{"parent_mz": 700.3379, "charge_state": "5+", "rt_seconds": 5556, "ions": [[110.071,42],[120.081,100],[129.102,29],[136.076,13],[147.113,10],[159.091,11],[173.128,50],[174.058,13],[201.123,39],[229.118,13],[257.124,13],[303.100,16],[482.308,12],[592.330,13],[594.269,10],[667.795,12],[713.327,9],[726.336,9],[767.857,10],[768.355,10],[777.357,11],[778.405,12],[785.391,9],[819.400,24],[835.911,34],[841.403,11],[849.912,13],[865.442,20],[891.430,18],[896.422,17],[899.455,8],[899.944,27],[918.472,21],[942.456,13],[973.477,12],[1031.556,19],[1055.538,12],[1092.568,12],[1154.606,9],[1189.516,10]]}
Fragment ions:
y1 +K	147.113
y4 +VHV	482.308
y15^2	835.911
y16^2 +Q	899.944
y17^2 +F	973.477
b2 +SL	201.123
b13^2	726.336
y1-18	129.102
y8-18	896.422
y16-17^2	891.430
b9-18	942.456
b14-18^2	767.857
b14-17^2	768.355
a2	173.128
int(ID)	229.118
imm. H	110.071
imm. F	120.081
imm. Y	136.076
Ranked matches:
1. SLFPGHPHSAYEQTFQGDESVRIDAMDVHVK 60%
Neutral mass: 3496.653 Da

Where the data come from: Sample source (organism): Mus musculus. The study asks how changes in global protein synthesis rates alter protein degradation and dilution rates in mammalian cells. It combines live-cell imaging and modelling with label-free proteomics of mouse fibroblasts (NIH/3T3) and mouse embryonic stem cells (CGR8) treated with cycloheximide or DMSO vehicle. The peptides result from digestion with trypsin. Recorded with HCD fragmentation (instrument: Orbitrap Exploris 480).